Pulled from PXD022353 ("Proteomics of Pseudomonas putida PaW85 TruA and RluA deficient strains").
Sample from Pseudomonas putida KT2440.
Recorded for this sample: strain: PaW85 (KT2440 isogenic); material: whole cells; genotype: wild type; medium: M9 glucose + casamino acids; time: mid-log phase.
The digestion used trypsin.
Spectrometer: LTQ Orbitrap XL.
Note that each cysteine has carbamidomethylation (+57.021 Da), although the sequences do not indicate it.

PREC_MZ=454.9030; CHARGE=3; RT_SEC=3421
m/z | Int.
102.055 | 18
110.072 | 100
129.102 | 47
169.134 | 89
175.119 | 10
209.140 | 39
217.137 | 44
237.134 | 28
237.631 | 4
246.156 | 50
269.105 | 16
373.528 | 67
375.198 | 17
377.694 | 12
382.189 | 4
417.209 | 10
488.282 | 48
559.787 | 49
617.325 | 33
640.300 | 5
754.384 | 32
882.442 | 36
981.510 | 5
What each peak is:
110.072 → imm H
373.528 → y9+++
246.156 → y2
559.787 → y9++
488.282 → y4
217.137 → a2
209.140 → HV-CO internal
882.442 → y7
617.325 → y5
754.384 → y6
237.134 → HV internal
102.055 → imm E
375.198 → y3
269.105 → MH internal
377.694 → y6++
417.209 → y10+++
175.119 → y1
981.510 → y8
382.189 → b3
Match: LMHVQHELEAR [secure, 99%]
Elemental formula: C58H95N19O17S | Calculated mass: 1361.6874 Da | Explained intensity: 81% | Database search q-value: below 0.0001 | Taxon: Pseudomonas putida | Neutral mass: 1361.687 Da | Order taken from the database: none